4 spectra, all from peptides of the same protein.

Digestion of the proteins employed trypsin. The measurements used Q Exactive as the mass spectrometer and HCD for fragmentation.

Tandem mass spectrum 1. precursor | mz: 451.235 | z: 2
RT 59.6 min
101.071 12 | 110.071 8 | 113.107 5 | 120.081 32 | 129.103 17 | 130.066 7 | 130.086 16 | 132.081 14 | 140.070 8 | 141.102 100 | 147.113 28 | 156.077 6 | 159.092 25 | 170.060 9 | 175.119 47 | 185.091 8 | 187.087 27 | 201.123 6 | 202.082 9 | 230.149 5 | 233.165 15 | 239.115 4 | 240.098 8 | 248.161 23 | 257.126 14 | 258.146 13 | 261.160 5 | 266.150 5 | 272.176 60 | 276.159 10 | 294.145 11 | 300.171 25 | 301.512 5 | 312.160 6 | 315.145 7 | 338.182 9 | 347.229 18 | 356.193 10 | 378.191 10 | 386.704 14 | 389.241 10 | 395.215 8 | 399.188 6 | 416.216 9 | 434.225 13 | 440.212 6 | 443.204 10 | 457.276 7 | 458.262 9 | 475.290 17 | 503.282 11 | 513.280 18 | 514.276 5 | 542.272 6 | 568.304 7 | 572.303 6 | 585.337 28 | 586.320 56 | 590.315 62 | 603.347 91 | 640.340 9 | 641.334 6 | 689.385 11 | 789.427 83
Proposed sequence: [-17.0265]-QTVSNLEK [0.99]
Identified fragments:
* 101.071 = Q immonium
* 129.103 = y1-H2O
* 130.086 = y1-NH3
* 147.113 = y1
* 185.091 = a2
* 258.146 = y2-H2O
* 276.159 = y2
* 294.145 = b3-H2O
* 312.160 = b3
* 389.241 = y3
* 399.188 = b4
* 503.282 = y4
* 572.303 = y5-H2O
* 590.315 = y5
* 689.385 = y6

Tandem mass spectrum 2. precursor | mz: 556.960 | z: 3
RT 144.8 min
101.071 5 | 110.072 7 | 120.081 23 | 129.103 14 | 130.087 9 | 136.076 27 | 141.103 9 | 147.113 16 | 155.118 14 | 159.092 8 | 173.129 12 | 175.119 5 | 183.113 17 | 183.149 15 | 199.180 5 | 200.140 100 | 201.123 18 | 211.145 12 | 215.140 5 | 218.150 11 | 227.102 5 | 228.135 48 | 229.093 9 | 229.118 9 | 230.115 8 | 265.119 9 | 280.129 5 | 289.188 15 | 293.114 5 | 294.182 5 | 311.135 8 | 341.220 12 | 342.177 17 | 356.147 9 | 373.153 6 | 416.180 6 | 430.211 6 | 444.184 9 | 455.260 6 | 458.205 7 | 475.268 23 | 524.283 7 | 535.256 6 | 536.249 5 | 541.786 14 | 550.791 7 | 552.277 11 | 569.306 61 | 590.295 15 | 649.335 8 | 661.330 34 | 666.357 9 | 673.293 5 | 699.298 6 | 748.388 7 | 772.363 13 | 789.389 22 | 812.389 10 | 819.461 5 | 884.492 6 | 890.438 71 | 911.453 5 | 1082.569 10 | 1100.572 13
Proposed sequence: NIINNPLTQADWAAK [0.99]
Identified fragments:
* 101.071 = Q immonium
* 129.103 = y1-H2O
* 130.087 = y1-NH3
* 147.113 = y1
* 159.092 = W immonium
* 183.149 = int. PL-CO
* 200.140 = a2
* 201.123 = y2-NH3
* 211.145 = int. PL
* 215.140 = int. LT
* 218.150 = y2
* 228.135 = b2
* 229.093 = int. NN
* 230.115 = int. TQ
* 289.188 = y3
* 341.220 = b3
* 342.177 = int. INN
* 373.153 = int. ADW
* 416.180 = int. TQAD
* 455.260 = b4
* 475.268 = y4
* 541.786 = y10-H2O(2+)
* 550.791 = y10(2+)
* 552.277 = b5-NH3
* 569.306 = b5
* 590.295 = y5
* 649.335 = b6-NH3
* 661.330 = y6
* 666.357 = b6
* 772.363 = y7-NH3
* 789.389 = y7
* 890.438 = y8
* 1082.569 = y10-H2O
* 1100.572 = y10

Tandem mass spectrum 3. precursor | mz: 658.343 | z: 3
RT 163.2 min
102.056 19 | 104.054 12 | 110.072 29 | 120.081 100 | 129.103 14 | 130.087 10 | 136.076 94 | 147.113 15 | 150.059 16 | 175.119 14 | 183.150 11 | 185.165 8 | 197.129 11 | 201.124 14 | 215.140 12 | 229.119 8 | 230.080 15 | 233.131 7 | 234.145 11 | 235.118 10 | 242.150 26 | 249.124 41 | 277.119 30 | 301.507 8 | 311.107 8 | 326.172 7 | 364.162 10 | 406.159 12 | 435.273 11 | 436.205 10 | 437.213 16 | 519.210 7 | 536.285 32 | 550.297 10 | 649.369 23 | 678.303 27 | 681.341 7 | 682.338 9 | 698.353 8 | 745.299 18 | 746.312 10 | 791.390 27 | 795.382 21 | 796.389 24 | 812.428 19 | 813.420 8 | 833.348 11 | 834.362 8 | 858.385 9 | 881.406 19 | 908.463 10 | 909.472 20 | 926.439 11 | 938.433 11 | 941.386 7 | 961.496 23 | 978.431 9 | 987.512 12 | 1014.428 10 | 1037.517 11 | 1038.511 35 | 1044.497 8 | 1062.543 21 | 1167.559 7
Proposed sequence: LQVELDNVTGLLNQSDSK [0.99]
Identified fragments:
* 102.056 = E immonium
* 129.103 = y1-H2O
* 130.087 = y1-NH3
* 147.113 = y1
* 234.145 = y2
* 242.150 = b2
* 436.205 = y4
* 678.303 = y6
* 681.341 = b6-NH3
* 791.390 = y7
* 795.382 = b7-NH3
* 961.496 = y9
* 1062.543 = y10
Likely co-fragmented peptide: FEELNMDLFR, charge 2, m/z 657.31; its peaks: y1 175.119, b2 277.119, b3 406.159, y3 435.273, y4 550.297, y7 908.463, y8 1037.517

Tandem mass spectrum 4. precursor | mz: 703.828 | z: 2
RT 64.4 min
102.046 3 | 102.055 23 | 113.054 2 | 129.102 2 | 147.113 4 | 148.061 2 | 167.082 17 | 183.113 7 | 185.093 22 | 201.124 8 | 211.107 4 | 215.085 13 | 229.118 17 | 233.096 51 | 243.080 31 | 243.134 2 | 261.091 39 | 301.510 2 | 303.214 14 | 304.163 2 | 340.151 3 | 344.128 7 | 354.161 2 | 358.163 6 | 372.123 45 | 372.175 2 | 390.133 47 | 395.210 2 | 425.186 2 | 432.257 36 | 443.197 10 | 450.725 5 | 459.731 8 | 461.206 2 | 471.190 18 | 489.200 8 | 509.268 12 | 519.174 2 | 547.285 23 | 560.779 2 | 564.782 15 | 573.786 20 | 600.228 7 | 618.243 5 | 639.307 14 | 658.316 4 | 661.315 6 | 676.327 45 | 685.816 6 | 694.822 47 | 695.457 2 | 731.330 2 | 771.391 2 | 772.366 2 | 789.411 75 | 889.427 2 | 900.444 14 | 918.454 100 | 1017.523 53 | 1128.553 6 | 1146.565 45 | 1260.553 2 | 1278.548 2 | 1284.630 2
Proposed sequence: EMEVELEDERK [0.99]
Identified fragments:
* 102.055 = a1
* 129.102 = y1-H2O
* 147.113 = y1
* 201.124 = int. EV-CO
* 211.107 = int. EV-H2O
* 229.118 = int. EV
* 233.096 = a2
* 243.080 = b2-H2O
* 243.134 = int. EL
* 261.091 = b2
* 303.214 = y2
* 340.151 = int. EVE-H2O
* 358.163 = int. EVE
* 372.123 = b3-H2O
* 372.175 = int. ELE
* 390.133 = b3
* 395.210 = y6(2+)
* 432.257 = y3
* 450.725 = y7-H2O(2+)
* 459.731 = y7(2+)
* 461.206 = a4
* 471.190 = b4-H2O
* 489.200 = b4
* 509.268 = y8(2+)
* 547.285 = y4
* 564.782 = y9-H2O(2+)
* 573.786 = y9(2+)
* 600.228 = b5-H2O
* 618.243 = b5
* 639.307 = y10(2+)
* 658.316 = y5-H2O
* 676.327 = y5
* 694.822 = precursor-H2O(2+)
* 731.330 = b6
* 789.411 = y6
* 900.444 = y7-H2O
* 918.454 = y7
* 1017.523 = y8
* 1128.553 = y9-H2O
* 1146.565 = y9
* 1260.553 = b10

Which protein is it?
Myosin-9 (MYH9, P14105, Gallus gallus).